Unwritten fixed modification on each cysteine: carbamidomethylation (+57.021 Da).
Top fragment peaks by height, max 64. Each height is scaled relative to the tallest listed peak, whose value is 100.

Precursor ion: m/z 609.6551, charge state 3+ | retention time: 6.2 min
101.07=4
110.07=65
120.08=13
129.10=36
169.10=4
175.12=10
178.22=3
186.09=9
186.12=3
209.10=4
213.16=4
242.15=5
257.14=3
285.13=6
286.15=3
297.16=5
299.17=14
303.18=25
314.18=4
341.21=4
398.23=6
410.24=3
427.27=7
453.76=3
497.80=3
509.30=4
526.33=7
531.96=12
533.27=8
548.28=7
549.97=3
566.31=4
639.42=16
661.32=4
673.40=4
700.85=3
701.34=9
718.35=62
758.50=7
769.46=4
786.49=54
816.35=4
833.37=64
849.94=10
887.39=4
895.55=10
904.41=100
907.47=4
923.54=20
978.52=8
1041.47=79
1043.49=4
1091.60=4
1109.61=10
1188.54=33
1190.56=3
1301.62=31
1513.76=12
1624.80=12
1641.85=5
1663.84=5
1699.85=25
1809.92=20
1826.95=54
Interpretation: KGQLVLFHADGQTEQR
Posterior probability: 0.99
Mods: none | Formula: C79H127N25O25 | Calculated mass: 1825.9435 Da | Share of listed intensity explained: 83% | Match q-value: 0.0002 | Order not fixed by the main ion series: T13-E14
Fragment matches: 101.07 immonium Q, 110.07 immonium H, 120.08 immonium F, 169.10 b_2-NH3, 175.12 y_1, 186.09 GQ internal, 186.12 b_2, 209.10 HA internal, 213.16 LV internal, 242.15 QL internal, 257.14 FH-CO internal, 285.13 FH internal, 286.15 y_2-NH3, 297.16 b_3-NH3, 299.17 GQL internal, 303.18 y_2, 314.18 b_3, 410.24 b_4-NH3, 427.27 b_4, 453.76 b_8-NH3 2+, 497.80 b_9 2+, 509.30 b_5-NH3, 526.33 b_5, 533.27 y_4, 639.42 b_6, 661.32 y_5, 700.85 y_12 2+, 718.35 y_6, 769.46 b_7-NH3, 786.49 b_7, 816.35 y_7-NH3, 833.37 y_7, 849.94 y_15 2+, 887.39 y_8-NH3, 895.55 a_8, 904.41 y_8, 923.54 b_8, 1041.47 y_9, 1091.60 b_10-H2O, 1109.61 b_10, 1188.54 y_10, 1301.62 y_11, 1513.76 y_13, 1624.80 y_14-NH3, 1641.85 y_14, 1826.95 parent

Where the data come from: The study provides deep proteomes of cell line models used in SARS-CoV-2 research (Calu-3, Caco-2, ACE2-transfected A549, Vero E6) and follows proteome changes upon SARS-CoV-2 infection of Vero E6 cells. It also builds spectral libraries for DIA and PRM assays of viral proteins. Recorded for this sample: material: cells. The proteins had been digested by trypsin. The peptides were measured on Orbitrap Fusion Lumos.